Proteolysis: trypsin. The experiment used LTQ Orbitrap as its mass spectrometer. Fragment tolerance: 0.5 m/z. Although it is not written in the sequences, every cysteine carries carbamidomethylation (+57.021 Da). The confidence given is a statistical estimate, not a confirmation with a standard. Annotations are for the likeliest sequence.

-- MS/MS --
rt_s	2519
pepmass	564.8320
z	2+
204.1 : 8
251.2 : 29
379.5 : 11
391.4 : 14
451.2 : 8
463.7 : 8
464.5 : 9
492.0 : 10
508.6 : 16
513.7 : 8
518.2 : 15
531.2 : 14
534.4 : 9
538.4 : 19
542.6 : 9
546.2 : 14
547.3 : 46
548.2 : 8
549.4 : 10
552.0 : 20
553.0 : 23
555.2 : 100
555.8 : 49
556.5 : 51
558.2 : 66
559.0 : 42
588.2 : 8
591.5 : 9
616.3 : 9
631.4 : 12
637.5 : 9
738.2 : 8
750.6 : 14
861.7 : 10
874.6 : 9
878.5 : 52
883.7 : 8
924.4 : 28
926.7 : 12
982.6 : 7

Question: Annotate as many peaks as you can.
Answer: y3 at 391.4, y4 at 538.4, y5 at 637.5, y6 at 750.6, y7 at 878.5, y8^2+ at 508.6, b2 at 251.2, b3 at 379.5, b5 at 591.5, b8 at 982.6, y7-17 at 861.7, parent-18^2+ at 555.8

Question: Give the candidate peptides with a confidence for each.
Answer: LHQIVFPFK (high, 98%)

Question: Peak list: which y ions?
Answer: y3, y4, y5, y6, y7 and y8.

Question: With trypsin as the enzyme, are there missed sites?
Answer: No, none.